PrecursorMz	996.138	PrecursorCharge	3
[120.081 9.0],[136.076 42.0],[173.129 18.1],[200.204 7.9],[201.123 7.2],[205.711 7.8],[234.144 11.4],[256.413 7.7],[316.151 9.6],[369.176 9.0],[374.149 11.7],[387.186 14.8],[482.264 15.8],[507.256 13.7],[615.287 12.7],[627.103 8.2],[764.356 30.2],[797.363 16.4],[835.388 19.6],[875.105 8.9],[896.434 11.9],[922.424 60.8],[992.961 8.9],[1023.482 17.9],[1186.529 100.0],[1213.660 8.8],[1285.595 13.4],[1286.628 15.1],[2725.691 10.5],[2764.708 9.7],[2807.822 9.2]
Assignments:
m/z 234.144: y2
m/z 507.256: y4
m/z 764.356: y7
m/z 835.388: y8
m/z 922.424: y9
m/z 1023.482: y10
m/z 1186.529: y11
m/z 1285.595: y12
m/z 201.123: b2
m/z 316.151: b3
m/z 387.186: b4
m/z 615.287: b6
m/z 369.176: b4-H2O
m/z 482.264: b5-H2O
m/z 797.363: b8-H2O
m/z 896.434: b9-H2O
m/z 173.129: a2
m/z 374.149: int(VNC[+57.0215])
m/z 136.076: Y immonium
Peptide candidates:
1) TVDAIDEAVVSEVNC[+57.0215]VVYTSAAADWSSK: good
PTMs: carbamidomethylation on C15
Formula: C128H200N32O48S
Intensity explained: 80%
Backbone bonds with an ion: 12 of 27
Protein match: Ubiquitin-like 1-activating enzyme E1A (Tb09.211.3610, Q38DE8)
Neutral mass: 2985.392 Da

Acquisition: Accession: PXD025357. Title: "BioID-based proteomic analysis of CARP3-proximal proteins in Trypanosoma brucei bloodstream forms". Source organism: Trypanosoma brucei. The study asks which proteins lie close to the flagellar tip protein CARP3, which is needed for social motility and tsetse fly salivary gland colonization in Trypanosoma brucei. The sample: material: cells; time: bloodstream form. Enzymatic digestion was performed using trypsin. Which instrument? Q Exactive. Fragment peaks have been charge-reduced to 1+ wherever their charge could be determined.